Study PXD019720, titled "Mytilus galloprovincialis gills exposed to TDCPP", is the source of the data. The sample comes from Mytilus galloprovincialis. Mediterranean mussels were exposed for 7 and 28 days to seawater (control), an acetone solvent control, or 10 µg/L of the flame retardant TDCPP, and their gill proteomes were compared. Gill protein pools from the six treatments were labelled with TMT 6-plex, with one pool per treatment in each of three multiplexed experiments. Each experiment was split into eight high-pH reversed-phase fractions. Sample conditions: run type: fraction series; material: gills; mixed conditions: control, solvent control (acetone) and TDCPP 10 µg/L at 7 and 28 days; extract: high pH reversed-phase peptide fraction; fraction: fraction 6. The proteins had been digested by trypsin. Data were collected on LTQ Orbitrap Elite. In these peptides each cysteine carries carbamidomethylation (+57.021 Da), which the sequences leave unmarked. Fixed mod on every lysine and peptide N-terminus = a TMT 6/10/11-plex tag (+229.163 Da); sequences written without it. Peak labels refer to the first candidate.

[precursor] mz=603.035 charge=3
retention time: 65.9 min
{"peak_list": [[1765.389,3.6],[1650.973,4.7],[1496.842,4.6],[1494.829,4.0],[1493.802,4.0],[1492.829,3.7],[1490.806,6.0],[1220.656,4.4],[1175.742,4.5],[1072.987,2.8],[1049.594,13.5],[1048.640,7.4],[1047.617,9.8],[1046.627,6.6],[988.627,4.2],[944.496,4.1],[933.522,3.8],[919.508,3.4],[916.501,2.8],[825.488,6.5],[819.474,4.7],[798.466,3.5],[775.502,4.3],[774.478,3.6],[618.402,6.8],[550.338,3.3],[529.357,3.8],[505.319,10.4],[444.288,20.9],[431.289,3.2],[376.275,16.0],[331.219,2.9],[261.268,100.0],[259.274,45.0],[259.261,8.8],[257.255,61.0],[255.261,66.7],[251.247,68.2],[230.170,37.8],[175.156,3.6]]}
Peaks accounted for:
230.170: tag ion
376.275: y1+
505.319: y2+
618.402: y3+
775.502: b3+
819.474: y5+
916.501: y6-NH3+
933.522: y6+
988.627: b5+
1220.656: y9+
Plausible peptides:
1. KTSVNSNLEK: 90%
PTMs: only the fixed ones
Molecular formula: C70[13C]12H142N17[15N]3O24
Matched intensity: 16%
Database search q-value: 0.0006
Measured neutral mass: 1806.083 Da